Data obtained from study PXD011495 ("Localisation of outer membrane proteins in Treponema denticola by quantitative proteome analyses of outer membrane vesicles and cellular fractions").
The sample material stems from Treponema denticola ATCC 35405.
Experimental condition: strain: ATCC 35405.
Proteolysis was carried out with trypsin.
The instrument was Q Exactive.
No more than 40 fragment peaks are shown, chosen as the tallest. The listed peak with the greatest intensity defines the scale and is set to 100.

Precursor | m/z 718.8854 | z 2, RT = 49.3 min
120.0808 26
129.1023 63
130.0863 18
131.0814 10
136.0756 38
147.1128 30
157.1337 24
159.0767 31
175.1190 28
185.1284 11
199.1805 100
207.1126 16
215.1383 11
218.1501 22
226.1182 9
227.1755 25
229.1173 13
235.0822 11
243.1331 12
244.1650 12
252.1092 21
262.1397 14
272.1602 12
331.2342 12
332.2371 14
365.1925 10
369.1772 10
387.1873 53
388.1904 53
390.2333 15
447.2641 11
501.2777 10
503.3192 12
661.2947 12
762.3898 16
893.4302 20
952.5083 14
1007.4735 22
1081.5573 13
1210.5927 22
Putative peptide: LIEESFNTLKDK
P(correct): 99%
Alternative assignments: none
Cleavages seen: 7 of 11
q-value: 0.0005
Source protein: Cysteine--tRNA ligase (cysS, Q73RJ6)
Position in protein: 426-437
Protein's organism: Treponema denticola
Measured neutral mass: 1435.756 Da
Order not fixed by the main ion series: S5-T8
Interpreted peaks: 120.0808 = immonium F, 129.1023 = y1-H2O, 130.0863 = y1-NH3, 147.1128 = y1, 199.1805 = a2, 227.1755 = b2, 262.1397 = y2, 390.2333 = y3, 503.3192 = y4, 952.5083 = y8, 1081.5573 = y9, 1210.5927 = y10